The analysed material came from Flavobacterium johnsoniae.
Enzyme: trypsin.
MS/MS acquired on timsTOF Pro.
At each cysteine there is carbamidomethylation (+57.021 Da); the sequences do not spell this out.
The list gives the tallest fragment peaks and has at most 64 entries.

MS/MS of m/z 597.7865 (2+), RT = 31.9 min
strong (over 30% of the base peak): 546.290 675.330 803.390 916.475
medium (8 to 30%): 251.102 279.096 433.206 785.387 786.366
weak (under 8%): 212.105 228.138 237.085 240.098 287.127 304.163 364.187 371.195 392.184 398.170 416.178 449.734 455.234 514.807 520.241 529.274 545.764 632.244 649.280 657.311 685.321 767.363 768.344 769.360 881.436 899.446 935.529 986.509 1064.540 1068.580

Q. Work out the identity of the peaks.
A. 251.10 (a2) | 279.10 (b2) | 304.16 (y2) | 364.19 (a3) | 371.20 (IQE internal) | 392.18 (b3) | 416.18 (y3-NH3) | 433.21 (y3) | 449.73 (y7-H2O++) | 520.24 (b4) | 546.29 (y4) | 649.28 (b5) | 657.31 (y5-H2O) | 675.33 (y5) | 785.39 (y6-H2O) | 786.37 (y6-NH3) | 803.39 (y6) | 899.45 (y7-NH3) | 916.48 (y7)

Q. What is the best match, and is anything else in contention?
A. DYIQEIEER - very strong, 99%

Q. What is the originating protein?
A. Aconitate hydratase (BKM63_10900, A0A1J7BU63), residues 6 to 14 (shared; other genes: 1).

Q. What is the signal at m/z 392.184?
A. Ion: b3. m/z: 392.184. Corresponds to the first 3 residues (DYI), charge 1+.